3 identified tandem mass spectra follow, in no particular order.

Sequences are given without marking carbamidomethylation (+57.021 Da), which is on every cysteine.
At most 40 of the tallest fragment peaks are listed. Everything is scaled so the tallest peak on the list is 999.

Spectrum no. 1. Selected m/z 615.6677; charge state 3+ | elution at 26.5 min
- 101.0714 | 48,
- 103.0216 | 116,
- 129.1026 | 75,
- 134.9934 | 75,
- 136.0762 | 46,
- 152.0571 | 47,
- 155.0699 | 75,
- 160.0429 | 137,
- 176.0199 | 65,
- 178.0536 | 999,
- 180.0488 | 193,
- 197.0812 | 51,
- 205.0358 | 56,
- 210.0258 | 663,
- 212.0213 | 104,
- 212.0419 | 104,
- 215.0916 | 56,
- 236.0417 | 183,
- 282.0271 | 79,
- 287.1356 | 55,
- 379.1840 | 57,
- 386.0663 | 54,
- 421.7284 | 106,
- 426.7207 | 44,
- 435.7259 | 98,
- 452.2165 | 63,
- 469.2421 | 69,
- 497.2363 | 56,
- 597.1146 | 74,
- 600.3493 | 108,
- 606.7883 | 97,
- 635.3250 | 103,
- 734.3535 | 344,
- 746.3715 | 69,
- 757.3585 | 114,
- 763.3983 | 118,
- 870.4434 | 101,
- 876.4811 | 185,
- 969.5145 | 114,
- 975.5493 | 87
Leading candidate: GTGREQQIVIQSSGGLSK (probable)
Formula: C76H133N25O28 | Error: +3.3 ppm | Precursor neutral mass: 1843.981 Da | Order taken from the database: G1-Q7, Q11-K18
Marked peaks: 763.3983 y8+; 876.4811 y9+; 975.5493 y10+; 757.3585 b7+; 379.1840 b7++; 870.4434 b8+; 435.7259 b8++; 969.5145 b9+; 129.1026 y1-H2O+; 746.3715 y8-NH3+; 426.7207 b8-H2O++; 101.0714 Q immonium

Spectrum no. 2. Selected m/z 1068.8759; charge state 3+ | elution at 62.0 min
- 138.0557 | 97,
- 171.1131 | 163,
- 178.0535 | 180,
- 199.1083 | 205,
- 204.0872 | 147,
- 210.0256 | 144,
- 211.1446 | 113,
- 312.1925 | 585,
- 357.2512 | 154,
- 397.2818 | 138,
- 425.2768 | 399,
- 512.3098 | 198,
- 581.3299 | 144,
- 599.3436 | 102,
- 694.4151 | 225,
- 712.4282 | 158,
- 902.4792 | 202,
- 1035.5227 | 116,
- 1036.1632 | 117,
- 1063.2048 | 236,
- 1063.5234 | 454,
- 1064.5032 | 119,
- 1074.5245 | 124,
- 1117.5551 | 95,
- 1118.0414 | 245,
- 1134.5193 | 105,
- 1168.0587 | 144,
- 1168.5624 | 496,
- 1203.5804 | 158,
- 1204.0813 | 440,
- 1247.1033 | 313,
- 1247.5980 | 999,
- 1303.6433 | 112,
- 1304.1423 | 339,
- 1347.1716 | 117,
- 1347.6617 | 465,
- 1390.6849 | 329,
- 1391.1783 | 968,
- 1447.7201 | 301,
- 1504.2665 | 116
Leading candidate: TPLLSSLSATSNNSTVACIDRNGLQSCPIK (probable)
Formula: C132H226N40O48S2 | Error: +4.5 ppm | Precursor neutral mass: 3203.606 Da | Order taken from the database: T1-P2, S11-N22, G23-C27, P28-K30
Marked peaks: 357.2512 y3+; 902.4792 y8+; 1117.5551 y20++; 1168.0587 y21++; 1203.5804 y22++; 1247.1033 y23++; 1303.6433 y24++; 1347.1716 y25++; 1390.6849 y26++; 199.1083 b2+; 312.1925 b3+; 425.2768 b4+; 512.3098 b5+; 599.3436 b6+; 712.4282 b7+; 581.3299 b6-H2O+; 694.4151 b7-H2O+; 171.1131 a2+; 397.2818 a4+; 1063.2048 precursor-NH3+++; 1204.0813 y22++ isotope; 1304.1423 y24++ isotope; 1391.1783 y26++ isotope

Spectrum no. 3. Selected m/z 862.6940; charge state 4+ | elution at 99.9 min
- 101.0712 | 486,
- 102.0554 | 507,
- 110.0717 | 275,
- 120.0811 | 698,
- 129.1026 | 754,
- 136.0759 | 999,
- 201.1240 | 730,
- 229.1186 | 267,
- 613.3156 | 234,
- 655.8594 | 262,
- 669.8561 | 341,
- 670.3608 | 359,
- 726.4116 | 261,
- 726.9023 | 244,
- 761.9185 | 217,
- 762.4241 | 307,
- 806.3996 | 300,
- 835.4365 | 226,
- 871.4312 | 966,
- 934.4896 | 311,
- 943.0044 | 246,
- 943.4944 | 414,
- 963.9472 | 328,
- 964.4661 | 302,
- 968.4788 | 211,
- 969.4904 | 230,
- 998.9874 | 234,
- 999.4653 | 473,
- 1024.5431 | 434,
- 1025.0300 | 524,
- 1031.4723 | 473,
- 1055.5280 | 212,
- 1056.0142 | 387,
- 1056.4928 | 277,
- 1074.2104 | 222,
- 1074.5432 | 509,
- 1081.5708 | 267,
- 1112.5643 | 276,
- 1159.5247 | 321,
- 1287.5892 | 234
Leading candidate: DLGEEHFKGLVLIAFSQYLQQCPFDEHVK (probable)
Formula: C158H235N39O46S | Error: +14.5 ppm | Precursor neutral mass: 3446.747 Da | Order taken from the database: D1-L2, G3-V11, S16-Q17, P23-K29
Marked peaks: 871.4312 y7+; 1031.4723 y8+; 1159.5247 y9+; 1287.5892 y10+; 229.1186 b2+; 613.3156 b11++; 669.8561 b12++; 726.4116 b13++; 761.9185 b14++; 835.4365 b15++; 943.0044 b17++; 1024.5431 b18++; 129.1026 y1-H2O+; 934.4896 b17-NH3++; 201.1240 a2+; 101.0712 Q immonium; 102.0554 E immonium; 110.0717 H immonium; 120.0811 F immonium; 136.0759 Y immonium; 670.3608 b12++ isotope; 762.4241 b14++ isotope

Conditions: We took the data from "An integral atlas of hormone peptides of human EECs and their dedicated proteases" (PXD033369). The sample material stems from Homo sapiens. Lysates: urea lysis, methanol/chloroform peptide extraction; supernatants acidified. Reduction/alkylation, Oasis HLB SPE. Nano-LC C18 (Poroshell 50 cm), 95 min gradient, Orbitrap Exploris 480 DDA, stepped HCD. The enzyme used for digestion was trypsin. The instrument used was Orbitrap Exploris 480.